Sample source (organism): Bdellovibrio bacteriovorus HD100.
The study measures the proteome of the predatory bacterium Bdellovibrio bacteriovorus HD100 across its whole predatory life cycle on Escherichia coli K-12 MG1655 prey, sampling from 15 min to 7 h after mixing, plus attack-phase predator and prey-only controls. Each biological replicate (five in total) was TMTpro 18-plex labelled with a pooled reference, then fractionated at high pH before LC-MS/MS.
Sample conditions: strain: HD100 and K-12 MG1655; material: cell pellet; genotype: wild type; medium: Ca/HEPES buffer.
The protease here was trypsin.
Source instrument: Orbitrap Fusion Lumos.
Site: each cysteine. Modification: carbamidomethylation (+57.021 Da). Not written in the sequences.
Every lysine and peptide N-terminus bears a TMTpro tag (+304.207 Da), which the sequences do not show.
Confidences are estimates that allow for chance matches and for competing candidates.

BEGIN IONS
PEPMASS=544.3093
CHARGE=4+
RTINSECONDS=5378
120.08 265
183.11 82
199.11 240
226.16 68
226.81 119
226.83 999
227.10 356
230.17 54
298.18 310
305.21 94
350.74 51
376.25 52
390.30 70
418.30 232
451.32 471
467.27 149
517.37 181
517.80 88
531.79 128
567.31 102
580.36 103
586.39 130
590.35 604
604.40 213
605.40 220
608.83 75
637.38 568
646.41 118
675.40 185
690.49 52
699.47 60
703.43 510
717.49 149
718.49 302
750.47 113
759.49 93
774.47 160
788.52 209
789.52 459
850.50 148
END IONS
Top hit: LGDLFTEATATIGEK
Reliability: 99%
PTMs: only the fixed ones | Formula: C85[13C]14H162N18[15N]4O31 | Calculated mass: 2173.2127 Da | Backbone bonds with an ion: 8 of 14 | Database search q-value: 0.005
Annotation: 120.08 imm. F; 226.16 y_1^2+; 305.21 whole tag; 390.30 a_1; 418.30 b_1; 451.32 y_1; 580.36 y_2; 590.35 b_3; 637.38 y_3; 703.43 b_4; 750.47 y_4; 850.50 b_5